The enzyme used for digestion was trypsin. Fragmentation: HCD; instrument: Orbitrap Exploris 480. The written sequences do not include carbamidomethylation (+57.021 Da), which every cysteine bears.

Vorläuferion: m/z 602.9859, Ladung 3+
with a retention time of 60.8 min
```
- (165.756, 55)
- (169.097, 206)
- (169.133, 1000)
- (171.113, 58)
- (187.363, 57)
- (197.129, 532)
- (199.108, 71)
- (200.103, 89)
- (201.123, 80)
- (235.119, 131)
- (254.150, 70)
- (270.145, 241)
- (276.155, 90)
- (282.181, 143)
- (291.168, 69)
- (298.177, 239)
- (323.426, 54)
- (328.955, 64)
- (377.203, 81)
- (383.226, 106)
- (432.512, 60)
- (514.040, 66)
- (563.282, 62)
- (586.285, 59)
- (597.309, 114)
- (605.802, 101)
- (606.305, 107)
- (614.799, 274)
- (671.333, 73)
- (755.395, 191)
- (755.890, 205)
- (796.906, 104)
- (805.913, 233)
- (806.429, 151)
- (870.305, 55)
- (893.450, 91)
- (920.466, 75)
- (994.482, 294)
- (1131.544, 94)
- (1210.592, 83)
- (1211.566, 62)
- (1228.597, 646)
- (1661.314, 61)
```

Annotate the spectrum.
mz,ion
169.13,a2
1228.60,y10
197.13,b2
994.48,y8
614.80,y10(2+)
270.15,int TPA
298.18,b3
805.91,y14(2+)
169.10,int PA
755.40,y13(2+)
282.18,int PAL
235.12,int PH
597.31,parent-17(3+)
606.31,y10-18(2+) 13C
383.23,int TPAL
796.91,y14-18(2+)
605.80,y10-18(2+)
1131.54,y9
276.16,y2
1210.59,y10-18
377.20,y3
201.12,int VT
199.11,int TP
1211.57,y10-17
563.28,y4
171.11,int TP-28

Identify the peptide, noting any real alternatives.
1. PVTPALPHTTTQWTEK | almost certain, 99%

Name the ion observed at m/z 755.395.
It is y13(2+) at m/z 755.395: the last 13 residues (PALPHTTTQWTEK), charge 2+.